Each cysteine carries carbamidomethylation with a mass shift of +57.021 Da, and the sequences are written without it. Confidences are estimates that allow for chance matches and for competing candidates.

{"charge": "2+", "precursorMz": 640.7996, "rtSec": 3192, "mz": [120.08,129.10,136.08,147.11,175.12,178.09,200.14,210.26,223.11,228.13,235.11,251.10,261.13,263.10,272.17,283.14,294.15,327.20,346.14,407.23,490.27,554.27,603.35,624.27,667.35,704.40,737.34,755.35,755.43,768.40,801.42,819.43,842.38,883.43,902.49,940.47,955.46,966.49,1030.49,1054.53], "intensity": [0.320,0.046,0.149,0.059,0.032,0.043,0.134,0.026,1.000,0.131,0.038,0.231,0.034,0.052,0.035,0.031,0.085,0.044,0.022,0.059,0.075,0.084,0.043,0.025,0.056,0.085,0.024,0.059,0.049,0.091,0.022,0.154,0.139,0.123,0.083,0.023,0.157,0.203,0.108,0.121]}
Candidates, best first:
#1 SYFDTIM(ox)IM(ox)K 0.99
Mods: oxidation on M7 and oxidation on M9
Molecular formula: C57H89N11O18S2
Precursor error: +1.4 ppm
Explained intensity: 72%
Cleavages seen: 8 of 9
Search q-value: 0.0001
Source protein: Gelsolin-like protein 1 isoform X1 (LOC116300252, A0A6P8IE70)
Residues: 141-150
Observed mass: 1279.585 Da
Peak assignments: 223.11 -> a2, 120.08 -> immonium F, 251.10 -> b2, 966.49 -> y8-CH4SO, 819.43 -> y7-CH4SO, 136.08 -> immonium Y, 883.43 -> y7, 1030.49 -> y8, 768.40 -> y6, 704.40 -> y6-CH4SO, 294.15 -> y2, 554.27 -> y4, 490.27 -> y4-CH4SO, 407.23 -> y3, 147.11 -> y1, 667.35 -> y5, 263.10 -> internal-FD, 129.10 -> y1-H2O, 603.35 -> y5-CH4SO, 235.11 -> internal-FD-CO, 261.13 -> internal-IM(ox)
Looks chimeric with: NIVLSGGSTMFR, charge 2, m/z 641.34; its peaks: 175.12 -> y1, 228.13 -> b2, 327.20 -> b3, 755.35 -> y7, 842.38 -> y8, 955.46 -> y9, 1054.53 -> y10

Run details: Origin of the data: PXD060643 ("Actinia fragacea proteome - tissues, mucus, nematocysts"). Source species: Actinia fragacea. Experimental condition: material: nematocysts; extract: SDT buffer protein extract, trypsin digest. Proteolytic enzyme: trypsin. Note that the instrument was Q Exactive HF.